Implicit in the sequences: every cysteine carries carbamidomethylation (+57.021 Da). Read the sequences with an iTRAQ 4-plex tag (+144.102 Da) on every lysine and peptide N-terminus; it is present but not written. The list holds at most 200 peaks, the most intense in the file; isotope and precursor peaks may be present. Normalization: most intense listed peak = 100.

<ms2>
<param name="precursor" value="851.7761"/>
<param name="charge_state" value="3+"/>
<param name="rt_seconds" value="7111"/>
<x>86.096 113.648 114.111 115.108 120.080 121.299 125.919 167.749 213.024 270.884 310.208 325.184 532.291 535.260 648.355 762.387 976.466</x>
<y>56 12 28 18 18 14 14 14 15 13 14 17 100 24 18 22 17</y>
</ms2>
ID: FDGALNVDLTEFQTNLVPYPR
Confidence: possible
Neutral mass: 2552.306 Da
Ions assigned: 532.291 is y4 | 535.260 is b4 | 648.355 is b5 | 762.387 is b6 | 86.096 is Imm-L/I | 120.080 is Imm-F | 114.111 is reporter | 115.108 is reporter

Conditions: Sample details: organism: Helicobacter pylori. Peptides were produced with trypsin as the protease.